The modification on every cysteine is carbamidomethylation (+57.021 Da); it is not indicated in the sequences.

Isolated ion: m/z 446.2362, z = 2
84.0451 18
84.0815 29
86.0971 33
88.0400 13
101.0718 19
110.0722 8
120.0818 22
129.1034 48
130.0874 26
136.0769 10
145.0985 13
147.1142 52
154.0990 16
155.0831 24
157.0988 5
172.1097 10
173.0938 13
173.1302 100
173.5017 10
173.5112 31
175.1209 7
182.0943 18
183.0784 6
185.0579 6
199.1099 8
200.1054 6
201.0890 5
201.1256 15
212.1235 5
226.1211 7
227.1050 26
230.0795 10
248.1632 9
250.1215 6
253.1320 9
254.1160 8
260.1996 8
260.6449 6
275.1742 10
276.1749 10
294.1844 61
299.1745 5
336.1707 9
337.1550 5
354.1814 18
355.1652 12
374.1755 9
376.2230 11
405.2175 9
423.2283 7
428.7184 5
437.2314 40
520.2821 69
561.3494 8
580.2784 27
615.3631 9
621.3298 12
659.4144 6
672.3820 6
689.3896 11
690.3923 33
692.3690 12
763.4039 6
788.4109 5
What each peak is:
m/z 147.1142: y1 +K
m/z 294.1844: y2 +F
m/z 423.2283: y3 +E
m/z 520.2821: y4 +P
m/z 260.6449: y4^2
m/z 621.3298: y5 +T
m/z 692.3690: y6 +A
m/z 763.4039: y7 +A
m/z 200.1054: b2 +QA
m/z 129.1034: y1-H2O
m/z 130.0874: y1-NH3
m/z 276.1749: y2-H2O
m/z 405.2175: y3-H2O
m/z 182.0943: b2-H2O
m/z 183.0784: b2-NH3
m/z 253.1320: b3-H2O
m/z 254.1160: b3-NH3
m/z 354.1814: b4-H2O
m/z 355.1652: b4-NH3
m/z 580.2784: b6-H2O
m/z 101.0718: a1
m/z 172.1097: a2
m/z 437.2314: prec-H2O^2
m/z 145.0985: internal AT-CO
m/z 155.0831: internal AT-H2O
m/z 173.0938: internal AT
m/z 199.1099: internal TP
m/z 227.1050: internal PE
m/z 374.1755: internal PEF
m/z 84.0451: imm. E-H2O
m/z 84.0815: imm. K-NH3
m/z 120.0818: imm. F
Peptide call: QAATPEFK 99%
Formula: C40H62N10O13
Theoretical neutral mass: 890.4498 Da
Precursor mass error: +9.0 ppm
Matched intensity: 61%
Bonds covered: 7 of 7
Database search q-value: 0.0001
Measured neutral mass: 890.458 Da

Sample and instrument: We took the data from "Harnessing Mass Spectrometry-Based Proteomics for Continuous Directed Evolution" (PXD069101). This sample is of Saccharomyces cerevisiae origin. Peptides were produced with trypsin as the protease. Fragmentation | HCD.